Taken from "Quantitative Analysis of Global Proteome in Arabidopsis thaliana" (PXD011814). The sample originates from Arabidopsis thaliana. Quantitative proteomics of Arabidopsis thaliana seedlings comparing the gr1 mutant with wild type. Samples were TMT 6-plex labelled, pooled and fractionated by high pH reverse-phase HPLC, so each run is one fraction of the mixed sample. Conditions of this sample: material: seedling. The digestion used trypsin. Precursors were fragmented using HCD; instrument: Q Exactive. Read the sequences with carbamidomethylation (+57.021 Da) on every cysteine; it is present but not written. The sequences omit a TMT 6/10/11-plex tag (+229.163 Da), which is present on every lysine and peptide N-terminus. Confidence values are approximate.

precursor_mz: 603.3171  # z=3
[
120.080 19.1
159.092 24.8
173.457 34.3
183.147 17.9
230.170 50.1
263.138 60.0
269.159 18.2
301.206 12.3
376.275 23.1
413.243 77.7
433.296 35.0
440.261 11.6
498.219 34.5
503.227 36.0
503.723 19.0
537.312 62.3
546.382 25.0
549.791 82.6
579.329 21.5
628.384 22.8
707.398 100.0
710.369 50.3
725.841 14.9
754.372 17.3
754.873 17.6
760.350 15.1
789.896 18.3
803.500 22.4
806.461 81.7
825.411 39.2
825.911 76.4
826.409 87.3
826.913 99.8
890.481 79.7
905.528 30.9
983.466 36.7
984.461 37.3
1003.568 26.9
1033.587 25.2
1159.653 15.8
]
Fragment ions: 120.08 [F immonium] | 159.09 [W immonium] | 230.17 [tag ion] | 301.21 [b1] | 376.28 [y1] | 433.30 [y2] | 546.38 [y3] | 549.79 [y8²⁺] | 710.37 [b4] | 754.37 [y11²⁺] | 754.87 [y11²⁺ iso1] | 803.50 [y5]
Peptide candidates:
  AFFDSADWALGK with a sodium ion in place of a proton (+21.982 Da); the site is not settled - fairly confident, 90%
Precursor neutral mass: 1806.929 Da